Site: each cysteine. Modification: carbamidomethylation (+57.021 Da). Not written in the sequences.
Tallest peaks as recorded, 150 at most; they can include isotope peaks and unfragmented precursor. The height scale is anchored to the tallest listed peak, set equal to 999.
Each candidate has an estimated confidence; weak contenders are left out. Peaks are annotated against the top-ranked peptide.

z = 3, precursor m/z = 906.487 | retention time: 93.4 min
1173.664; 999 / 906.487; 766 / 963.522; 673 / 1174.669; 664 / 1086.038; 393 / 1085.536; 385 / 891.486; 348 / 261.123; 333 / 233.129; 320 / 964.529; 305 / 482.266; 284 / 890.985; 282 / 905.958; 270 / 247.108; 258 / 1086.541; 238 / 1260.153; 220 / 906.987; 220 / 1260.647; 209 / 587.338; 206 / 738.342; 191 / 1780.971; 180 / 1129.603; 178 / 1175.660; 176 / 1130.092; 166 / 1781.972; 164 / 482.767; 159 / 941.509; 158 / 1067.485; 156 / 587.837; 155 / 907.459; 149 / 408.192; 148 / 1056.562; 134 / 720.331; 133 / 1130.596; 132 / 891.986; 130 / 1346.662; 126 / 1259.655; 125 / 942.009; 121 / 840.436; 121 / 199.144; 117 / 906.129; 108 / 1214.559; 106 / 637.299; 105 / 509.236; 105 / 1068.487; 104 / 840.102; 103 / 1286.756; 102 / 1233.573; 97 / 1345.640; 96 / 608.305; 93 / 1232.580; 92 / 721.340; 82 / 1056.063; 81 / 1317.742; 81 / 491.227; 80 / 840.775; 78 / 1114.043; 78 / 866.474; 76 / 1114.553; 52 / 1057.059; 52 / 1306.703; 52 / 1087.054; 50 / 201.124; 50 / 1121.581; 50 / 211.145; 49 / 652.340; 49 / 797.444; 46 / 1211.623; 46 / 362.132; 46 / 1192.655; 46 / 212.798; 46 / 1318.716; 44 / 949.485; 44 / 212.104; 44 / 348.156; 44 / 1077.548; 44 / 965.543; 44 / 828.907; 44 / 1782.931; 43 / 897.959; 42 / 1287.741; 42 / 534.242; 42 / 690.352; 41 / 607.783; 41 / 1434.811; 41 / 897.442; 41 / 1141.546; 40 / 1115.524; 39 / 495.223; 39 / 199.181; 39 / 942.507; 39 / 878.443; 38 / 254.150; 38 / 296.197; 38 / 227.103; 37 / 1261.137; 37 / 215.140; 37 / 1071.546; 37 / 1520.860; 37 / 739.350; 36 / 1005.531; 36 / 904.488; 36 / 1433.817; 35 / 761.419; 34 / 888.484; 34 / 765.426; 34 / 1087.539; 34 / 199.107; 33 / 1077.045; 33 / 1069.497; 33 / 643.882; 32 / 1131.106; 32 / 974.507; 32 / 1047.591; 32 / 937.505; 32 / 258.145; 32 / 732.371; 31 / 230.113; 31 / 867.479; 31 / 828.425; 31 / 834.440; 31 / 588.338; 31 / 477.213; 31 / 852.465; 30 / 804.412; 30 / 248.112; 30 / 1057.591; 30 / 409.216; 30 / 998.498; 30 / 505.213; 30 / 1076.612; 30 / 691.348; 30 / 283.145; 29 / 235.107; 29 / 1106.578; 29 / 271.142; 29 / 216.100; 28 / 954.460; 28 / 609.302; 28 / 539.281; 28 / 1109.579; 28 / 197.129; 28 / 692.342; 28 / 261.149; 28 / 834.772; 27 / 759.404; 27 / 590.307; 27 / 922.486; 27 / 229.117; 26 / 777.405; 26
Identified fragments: b2 199.144 | b3 296.197 | internal PYS 348.156 | internal PYF 408.192 | y3 409.216 | y8++ 482.266 | y8++ 13C 482.767 | internal PYSF 495.223 | internal PYFT 509.236 | y10++ 587.338 | y10++ 13C 587.837 | y10++ 13C2 588.338 | internal PYSFL 608.305 | internal PYFTQ 637.299 | y11++ 643.882 | y5 652.340 | internal PYFTQT 738.342 | internal PYFTQT 13C 739.350 | y6 765.426 | y21+++ 840.102 | y21+++ 13C 840.436 | y21+++ 13C2 840.775 | y7 866.474 | y7 13C 867.479 | y15++ 890.985 | y15++ 13C 891.486 | y15++ 13C2 891.986 | y16++ 941.509 | y16++ 13C 942.009 | y16++ 13C2 942.507 | y8 963.522 | y8 13C 964.529 | y17++ 1005.531 | y18++ 1056.063 | y18++ 13C 1056.562 | y18++ 13C2 1057.059 | y9 1076.612 | y19++ 1129.603 | y10 1173.664 | y10 13C 1174.669 | y21++ 1259.655 | y21++ 13C 1260.153 | y21++ 13C2 1260.647 | y11 1286.756 | y12 1433.817 | y12 13C 1434.811 | y13 1520.860 | y15 1780.971 | y15 13C 1781.972
Call: VVPYFTQTPYSFLPLPTIKDAYR at M+1 (highly likely)
PTMs: none | Elemental formula: C132H194N28O34 | Calculated monoisotopic mass: 2715.4312 Da | Protein: Basement membrane-specific heparan sulfate proteoglycan core protein (HSPG2, P98160) | Neutral mass: 2716.439 Da (M+1 peak)

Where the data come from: The sample under study is from Homo sapiens. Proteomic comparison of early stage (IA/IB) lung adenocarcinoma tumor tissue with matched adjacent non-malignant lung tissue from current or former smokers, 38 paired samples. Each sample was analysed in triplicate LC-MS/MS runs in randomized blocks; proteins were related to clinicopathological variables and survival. Sample conditions: material: lung tissue; clinical group: adjacent non-malignant lung tissue; method: nanoLC-MS/MS, Q Exactive Plus, data-dependent, label-free. Digestion of the proteins employed trypsin. Precursor fragmentation: HCD.